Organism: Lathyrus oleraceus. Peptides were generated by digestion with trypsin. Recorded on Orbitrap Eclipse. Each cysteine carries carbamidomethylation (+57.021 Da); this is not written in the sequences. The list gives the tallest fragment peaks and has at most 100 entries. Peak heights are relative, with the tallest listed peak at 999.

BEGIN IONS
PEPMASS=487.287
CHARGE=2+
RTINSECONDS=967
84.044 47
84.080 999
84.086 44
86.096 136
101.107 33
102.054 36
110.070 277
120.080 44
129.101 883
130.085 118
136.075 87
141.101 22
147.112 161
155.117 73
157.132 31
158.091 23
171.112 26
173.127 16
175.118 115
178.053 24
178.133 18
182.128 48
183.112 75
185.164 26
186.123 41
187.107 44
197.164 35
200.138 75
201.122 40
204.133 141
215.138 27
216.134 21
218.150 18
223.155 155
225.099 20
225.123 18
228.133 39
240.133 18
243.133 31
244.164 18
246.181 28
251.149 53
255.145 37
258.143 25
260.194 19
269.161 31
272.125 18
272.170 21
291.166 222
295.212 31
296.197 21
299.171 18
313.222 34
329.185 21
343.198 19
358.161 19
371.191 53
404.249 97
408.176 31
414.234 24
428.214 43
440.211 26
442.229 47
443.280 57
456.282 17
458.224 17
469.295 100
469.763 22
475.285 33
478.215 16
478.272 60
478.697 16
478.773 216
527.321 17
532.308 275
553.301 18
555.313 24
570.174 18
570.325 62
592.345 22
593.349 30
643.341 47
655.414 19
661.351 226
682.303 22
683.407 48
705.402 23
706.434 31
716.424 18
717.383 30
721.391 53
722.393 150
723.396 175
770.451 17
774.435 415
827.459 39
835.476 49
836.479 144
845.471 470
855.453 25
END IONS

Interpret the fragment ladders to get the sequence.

With m/z 487.287 and charge 2+, the precursor has a neutral mass of 972.559 Da.

Here is the y series, read from the C-terminus and starting from water plus a proton (19.018):
y1 147.112: +128.094 = K
y2 204.133: +57.021 = G
y3 291.166: +87.033 = S
y4 404.249: +113.083 = L/I
y5 475.285: +71.036 = A
y6 532.308: +57.023 = G
y7 661.351: +129.043 = E
y8 774.435: +113.084 = L/I
y9 845.471: +71.036 = A
Gap from the last y ion to MH+: 128.10 = K

b series read N-terminus first; origin at a proton (1.007):
b2 200.138: +199.131 = possibly A + K
b3 313.222: +113.084 = L/I
b? 570.325: +257.103 = possibly A + W, or C(+57.02) + P, or E + Q
b? 683.407: +113.082 = L/I
b? 827.459: +144.052 = possibly G + S
Spacing between the final b ion and MH+ minus water: 128.10 = K

KALEGALSGK is the matched peptide, and its calculated mass is 972.560 Da. Telling L from I takes more than these masses.

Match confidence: 0.99
Peaks accounted for: 84.044 is imm. E-H2O; 84.080 is imm. K-NH3; 86.096 is imm. L/I; 101.107 is a1; 102.054 is imm. E; 129.101 is y1-H2O; 130.085 is y1-NH3; 147.112 is y1; 182.128 is b2-H2O; 183.112 is b2-NH3; 186.123 is y2-H2O; 187.107 is y2-NH3; 200.138 is b2; 204.133 is y2; 258.143 is y6-NH3²⁺; 291.166 is y3; 295.212 is b3-H2O; 296.197 is b3-NH3; 313.222 is b3; 371.191 is int(ALEG); 404.249 is y4; 414.234 is b9²⁺; 475.285 is y5; 478.773 is prec-NH3²⁺; 532.308 is y6; 553.301 is b6-NH3; 570.325 is b6; 643.341 is y7-H2O; 655.414 is a7; 661.351 is y7; 683.407 is b7; 774.435 is y8; 827.459 is b9; 845.471 is y9